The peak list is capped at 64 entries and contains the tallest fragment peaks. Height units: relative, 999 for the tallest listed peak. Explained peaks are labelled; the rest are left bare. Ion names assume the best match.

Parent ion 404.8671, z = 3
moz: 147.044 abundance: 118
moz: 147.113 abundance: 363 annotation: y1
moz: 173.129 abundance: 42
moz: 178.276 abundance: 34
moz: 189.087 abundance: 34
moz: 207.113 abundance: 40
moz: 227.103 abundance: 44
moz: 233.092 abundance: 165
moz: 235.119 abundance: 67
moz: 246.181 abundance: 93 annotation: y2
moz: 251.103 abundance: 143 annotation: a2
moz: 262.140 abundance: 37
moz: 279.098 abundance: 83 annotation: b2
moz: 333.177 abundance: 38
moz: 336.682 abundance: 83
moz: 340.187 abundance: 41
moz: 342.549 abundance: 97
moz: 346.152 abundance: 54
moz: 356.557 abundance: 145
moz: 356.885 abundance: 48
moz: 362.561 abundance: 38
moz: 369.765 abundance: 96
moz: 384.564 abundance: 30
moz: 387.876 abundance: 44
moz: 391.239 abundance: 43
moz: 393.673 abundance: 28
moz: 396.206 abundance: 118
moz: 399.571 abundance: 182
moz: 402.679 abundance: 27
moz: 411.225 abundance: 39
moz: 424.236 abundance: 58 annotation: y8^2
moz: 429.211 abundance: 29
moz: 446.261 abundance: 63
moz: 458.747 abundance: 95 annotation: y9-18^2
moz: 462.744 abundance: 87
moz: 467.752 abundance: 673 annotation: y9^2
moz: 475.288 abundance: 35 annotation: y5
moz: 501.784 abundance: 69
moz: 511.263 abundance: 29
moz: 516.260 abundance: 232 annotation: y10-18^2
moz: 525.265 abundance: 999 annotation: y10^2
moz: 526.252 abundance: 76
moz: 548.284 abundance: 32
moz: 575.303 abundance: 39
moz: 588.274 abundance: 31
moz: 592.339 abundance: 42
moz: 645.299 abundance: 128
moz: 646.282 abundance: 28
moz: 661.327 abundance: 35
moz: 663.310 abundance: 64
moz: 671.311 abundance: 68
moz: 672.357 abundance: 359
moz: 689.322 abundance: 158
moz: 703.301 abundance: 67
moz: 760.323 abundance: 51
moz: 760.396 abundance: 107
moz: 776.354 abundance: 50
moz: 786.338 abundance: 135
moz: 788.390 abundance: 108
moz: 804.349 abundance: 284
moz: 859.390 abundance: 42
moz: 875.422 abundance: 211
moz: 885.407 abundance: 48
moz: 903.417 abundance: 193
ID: YDSSREAGTVK [very high]
Molecular formula: C50H81N15O20 | Monoisotopic mass: 1211.5782 Da | Precursor mass error: +1.0 ppm | Share of listed intensity explained: 39% | Backbone bonds with an ion: 6 of 10 | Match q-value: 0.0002 | Precursor neutral mass: 1211.579 Da | Order taken from the database: S4-E6, A7-T9
Probable co-eluting peptide: HPELADK, 2+, precursor 405.21. Ions: 235.119 b2, 262.140 y2, 333.177 y3, 446.261 y4, 548.284 b5, 575.303 y5, 663.310 b6, 672.357 y6

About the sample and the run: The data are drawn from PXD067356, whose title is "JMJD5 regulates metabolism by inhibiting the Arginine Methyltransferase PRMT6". The study covers Homo sapiens and Mus musculus. Sample conditions: genotype: JMJD5 wild type. The protein sample was treated with trypsin for digestion. The instrument was Orbitrap Fusion Lumos, and the fragmentation method was HCD.